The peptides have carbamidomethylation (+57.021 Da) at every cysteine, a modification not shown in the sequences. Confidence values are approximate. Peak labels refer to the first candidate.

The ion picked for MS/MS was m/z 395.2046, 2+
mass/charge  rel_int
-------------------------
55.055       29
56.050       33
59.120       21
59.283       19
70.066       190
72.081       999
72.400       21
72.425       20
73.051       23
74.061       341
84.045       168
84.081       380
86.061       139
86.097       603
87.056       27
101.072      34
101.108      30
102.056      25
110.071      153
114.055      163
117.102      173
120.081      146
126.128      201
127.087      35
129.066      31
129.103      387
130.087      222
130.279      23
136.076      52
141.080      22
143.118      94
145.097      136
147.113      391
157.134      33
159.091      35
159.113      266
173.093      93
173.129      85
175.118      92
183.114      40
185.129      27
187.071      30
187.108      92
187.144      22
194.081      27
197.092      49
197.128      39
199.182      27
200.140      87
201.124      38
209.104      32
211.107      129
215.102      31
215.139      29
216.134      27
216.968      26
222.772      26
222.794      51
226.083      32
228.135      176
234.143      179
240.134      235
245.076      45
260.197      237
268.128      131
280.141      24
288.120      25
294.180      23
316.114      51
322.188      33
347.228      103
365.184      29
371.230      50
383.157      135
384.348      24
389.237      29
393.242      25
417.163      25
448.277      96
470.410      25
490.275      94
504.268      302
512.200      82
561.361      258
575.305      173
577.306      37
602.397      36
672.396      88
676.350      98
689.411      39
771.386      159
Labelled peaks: y(1)+ +K at 147.11, y(2)+ +L at 260.20, y(3)+ +E at 389.24, y(4)+ +D at 504.27, y(5)+ +A at 575.31, y(6)+ +T at 676.35, b(1)+ +[Acetyl]-A at 114.06, b(2)+ +T at 215.10, y(1)-H2O+ at 129.10, y(1)-NH3+ at 130.09, y(3)-H2O+ at 371.23, b(2)-H2O+ at 197.09, b(3)-H2O+ at 268.13, b(4)-H2O+ at 383.16, b(5)-H2O+ at 512.20, a(1)+ at 86.06, a(2)+ at 187.11, TAD internal at 288.12, ADE internal at 316.11, TADE internal at 417.16, immonium T at 74.06, immonium E-H2O at 84.05, immonium K-NH3 at 84.08, immonium L/I at 86.10, immonium K at 101.11, immonium E at 102.06
Best hit: [Acetyl]-ATADELK
Confidence in the match: 0.99
Modifications: acetylation on the N-terminus
Formula: C33H56N8O14
Calculated mass: 788.3916 Da
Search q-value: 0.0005
Residues whose order the peaks leave open: none

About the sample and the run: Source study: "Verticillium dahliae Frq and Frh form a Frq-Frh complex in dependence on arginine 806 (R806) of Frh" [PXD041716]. The sample under study is from Verticillium dahliae JR2. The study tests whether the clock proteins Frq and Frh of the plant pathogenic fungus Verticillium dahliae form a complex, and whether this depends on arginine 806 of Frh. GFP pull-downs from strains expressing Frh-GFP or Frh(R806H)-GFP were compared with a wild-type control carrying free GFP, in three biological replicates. Recorded for this sample: strain: JR2; material: mycelium; medium: simulated xylem medium; time: 2 days; extract: GFP pull-down eluate. The sample was digested using trypsin. Analysis was carried out on Q Exactive HF. Processing: isotope clusters collapsed and converted to charge 1; other peaks left as measured.